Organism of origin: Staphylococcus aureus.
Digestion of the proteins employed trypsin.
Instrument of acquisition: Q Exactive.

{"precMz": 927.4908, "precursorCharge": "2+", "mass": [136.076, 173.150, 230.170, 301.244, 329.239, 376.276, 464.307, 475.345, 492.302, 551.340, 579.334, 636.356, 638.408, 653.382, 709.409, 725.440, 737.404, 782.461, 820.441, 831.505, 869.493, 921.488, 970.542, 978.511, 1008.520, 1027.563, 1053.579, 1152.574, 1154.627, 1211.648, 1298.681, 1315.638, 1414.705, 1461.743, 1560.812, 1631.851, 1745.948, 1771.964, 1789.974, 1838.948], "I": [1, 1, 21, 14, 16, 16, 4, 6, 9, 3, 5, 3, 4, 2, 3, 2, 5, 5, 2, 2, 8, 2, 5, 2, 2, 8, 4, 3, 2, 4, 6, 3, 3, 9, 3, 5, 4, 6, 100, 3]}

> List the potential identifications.
(+229.16)-VYSGTM(+15.99)TSGSYVK(+229.16) (confident)

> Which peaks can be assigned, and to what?
| m/z | ion |
|---|---|
| 136.076 | Imm-Y |
| 230.170 | cleaved tag |
| 301.244 | a1 |
| 329.239 | b1 |
| 376.276 | y1 |
| 464.307 | a2 |
| 475.345 | y2 |
| 492.302 | b2 |
| 551.340 | a3 |
| 579.334 | b3 |
| 636.356 | b4 |
| 638.408 | y3 |
| 709.409 | a5 |
| 725.440 | y4 |
| 737.404 | b5 |
| 782.461 | y5 |
| 820.441 | b6-CH4SO |
| 869.493 | y6 |
| 921.488 | b7-CH4SO |
| 970.542 | y7 |
| 1008.520 | b8-CH4SO |
| 1053.579 | y8-CH4SO |
| 1152.574 | b10-CH4SO |
| 1154.627 | y9-CH4SO |
| 1211.648 | y10-CH4SO |
| 1298.681 | y11-CH4SO |
| 1315.638 | b11-CH4SO |
| 1414.705 | b12-CH4SO |
| 1461.743 | y12-CH4SO |

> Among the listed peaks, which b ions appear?
b1, b2, b3, b4 and b5.